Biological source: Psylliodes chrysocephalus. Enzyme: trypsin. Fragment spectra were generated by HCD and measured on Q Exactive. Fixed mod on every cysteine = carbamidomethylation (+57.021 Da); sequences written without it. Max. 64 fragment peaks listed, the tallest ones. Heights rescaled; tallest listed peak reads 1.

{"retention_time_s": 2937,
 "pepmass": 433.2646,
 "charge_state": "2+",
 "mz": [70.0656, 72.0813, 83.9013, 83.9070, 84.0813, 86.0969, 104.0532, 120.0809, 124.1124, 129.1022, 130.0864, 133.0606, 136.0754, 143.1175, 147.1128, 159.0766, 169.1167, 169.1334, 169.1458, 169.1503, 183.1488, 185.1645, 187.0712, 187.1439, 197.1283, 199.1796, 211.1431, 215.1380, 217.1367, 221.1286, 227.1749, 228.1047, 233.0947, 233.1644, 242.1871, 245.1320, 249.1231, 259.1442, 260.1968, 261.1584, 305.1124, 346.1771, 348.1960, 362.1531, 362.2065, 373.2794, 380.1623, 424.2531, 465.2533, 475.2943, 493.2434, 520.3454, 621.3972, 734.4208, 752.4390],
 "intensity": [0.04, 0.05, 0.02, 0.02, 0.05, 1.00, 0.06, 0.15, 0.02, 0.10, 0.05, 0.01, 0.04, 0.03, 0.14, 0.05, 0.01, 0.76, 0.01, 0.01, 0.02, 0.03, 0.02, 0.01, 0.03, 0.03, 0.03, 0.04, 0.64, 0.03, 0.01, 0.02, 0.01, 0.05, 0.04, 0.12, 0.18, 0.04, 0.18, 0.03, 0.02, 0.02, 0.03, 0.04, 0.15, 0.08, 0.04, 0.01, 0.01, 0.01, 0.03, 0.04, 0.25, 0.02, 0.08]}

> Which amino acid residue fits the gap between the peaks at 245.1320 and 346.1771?
With a residue mass of 101.0477, threonine (T) matches the gap of 101.0451.

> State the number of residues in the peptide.
Residues: 7.

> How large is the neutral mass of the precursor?
Neutral mass = 2 × (m/z − 1.00728) = 864.515 Da.

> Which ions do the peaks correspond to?
147.1128 = y1 +K | 260.1968 = y2 +L | 373.2794 = y3 +I | 520.3454 = y4 +F | 621.3972 = y5 +T | 752.4390 = y6 +M | 245.1320 = b2 +LM | 346.1771 = b3 +T | 493.2434 = b4 +F | 129.1022 = y1-H2O | 130.0864 = y1-NH3 | 242.1871 = y2-H2O | 734.4208 = y6-H2O | 217.1367 = a2 | 465.2533 = a4 | 424.2531 = precursor-H2O++ | 199.1796 = internal IL-CO | 221.1286 = internal TF-CO | 227.1749 = internal IL | 233.0947 = internal MT | 233.1644 = internal FI-CO | 249.1231 = internal TF | 261.1584 = internal FI | 362.1531 = internal MTF-H2O | 362.2065 = internal TFI | 380.1623 = internal MTF | 475.2943 = internal TFIL | 84.0813 = K-NH3 immonium | 86.0969 = L/I immonium | 104.0532 = M immonium | 120.0809 = F immonium

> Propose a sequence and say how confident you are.
- LMTFILK, near certain, 99%

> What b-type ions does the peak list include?
b2, b3 and b4.

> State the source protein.
Eukaryotic translation initiation factor 5 (PSYICH_LOCUS3989, A0A9P0G539), residues 137 to 143.

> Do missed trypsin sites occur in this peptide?
The peptide contains none.

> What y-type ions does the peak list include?
y1, y2, y3, y4, y5 and y6.